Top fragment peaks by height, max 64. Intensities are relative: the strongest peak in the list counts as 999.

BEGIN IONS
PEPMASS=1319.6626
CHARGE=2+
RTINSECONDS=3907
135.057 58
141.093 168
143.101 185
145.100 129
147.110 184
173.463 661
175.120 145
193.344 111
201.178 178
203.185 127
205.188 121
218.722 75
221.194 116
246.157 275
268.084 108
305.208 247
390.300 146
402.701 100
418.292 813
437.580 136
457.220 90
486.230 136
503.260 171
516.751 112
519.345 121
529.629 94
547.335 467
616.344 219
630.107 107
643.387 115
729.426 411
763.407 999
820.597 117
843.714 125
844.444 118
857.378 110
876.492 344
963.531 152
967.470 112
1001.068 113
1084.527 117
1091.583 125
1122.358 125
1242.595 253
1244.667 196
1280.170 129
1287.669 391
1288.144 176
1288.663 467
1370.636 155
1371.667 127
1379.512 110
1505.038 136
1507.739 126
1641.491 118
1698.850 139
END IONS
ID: [iTRAQ8plex]-LETDISQIQGEM[Oxidation]EDIIQEAR (very strong)
Mods: an iTRAQ 8-plex tag on the N-terminus and oxidation on M12; Intensity explained: 47%; Measured neutral mass: 2637.311 Da
Peaks accounted for: 175.12: y1 | 246.16: y2 | 390.30: a1 | 418.29: b1 | 486.23: y4-NH3 | 503.26: y4 | 519.35: a2 | 547.34: b2 | 616.34: y5 | 729.43: y6 | 763.41: b4 | 844.44: y7 | 876.49: b5 | 963.53: b6 | 1091.58: b7 | 1242.60: y11-CH4SO | 1287.67: parent-CH4SO^2+

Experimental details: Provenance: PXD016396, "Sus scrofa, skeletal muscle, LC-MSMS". Species of origin: Sus scrofa domesticus. The sample: run type: fraction series; strain: Duroc x Landrace x Large White crossbred; material: longissimus dorsi skeletal muscle; multiplexed diets: control (1.31% lysine), lysine deficiency (0.83% lysine), lysine rescue, pooled reference; fraction: 10. Peptides were generated by digestion with trypsin. Spectra were recorded on Orbitrap Fusion using HCD fragmentation.